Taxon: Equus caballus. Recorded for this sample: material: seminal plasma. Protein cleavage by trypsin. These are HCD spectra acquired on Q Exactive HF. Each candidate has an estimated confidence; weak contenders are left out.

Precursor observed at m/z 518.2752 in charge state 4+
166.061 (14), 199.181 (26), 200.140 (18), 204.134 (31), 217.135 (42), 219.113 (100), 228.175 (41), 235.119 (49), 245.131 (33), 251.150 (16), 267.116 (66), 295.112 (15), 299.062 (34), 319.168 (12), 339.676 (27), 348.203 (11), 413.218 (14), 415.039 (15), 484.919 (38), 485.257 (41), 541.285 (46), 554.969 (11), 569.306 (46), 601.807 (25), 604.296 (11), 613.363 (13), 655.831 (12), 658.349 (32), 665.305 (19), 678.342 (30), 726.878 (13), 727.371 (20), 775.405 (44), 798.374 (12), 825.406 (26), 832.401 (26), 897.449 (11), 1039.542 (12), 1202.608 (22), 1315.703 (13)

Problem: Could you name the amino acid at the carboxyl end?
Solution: That is arginine (R).

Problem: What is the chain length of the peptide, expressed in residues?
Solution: Residues: 17.

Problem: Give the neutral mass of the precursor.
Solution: The value is 2069.072 Da, the product of (m/z − 1.00728) and 4.

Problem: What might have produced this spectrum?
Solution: YMLLPHLYTLFHGAHTR
Probability correct: 0.99

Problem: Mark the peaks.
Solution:
- 267.116: a2
- 541.285: y5
- 775.405: y13^2
- 485.257: y12^3 iso1
- 484.919: y12^3
- 658.349: y11^2
- 678.342: y6
- 339.676: y6^2
- 825.406: y7
- 601.807: y10^2
- 1202.608: y10
- 295.112: b2
- 726.878: y12^2
- 1315.703: y11
- 1039.542: y9
- 554.969: y14^3
- 348.203: int LPH

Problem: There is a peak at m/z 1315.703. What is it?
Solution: At m/z 1315.703 the ion is y11, which denotes the last 11 residues (LYTLFHGAHTR), charge 1+.

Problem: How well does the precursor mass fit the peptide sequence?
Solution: The m/z should be 518.2740 in theory, so the error is +2.3 ppm.

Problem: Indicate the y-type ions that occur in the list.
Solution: y5, y6, y7, y9, y10, y11, y12, y13 and y14.

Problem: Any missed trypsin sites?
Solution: Missed sites: 0.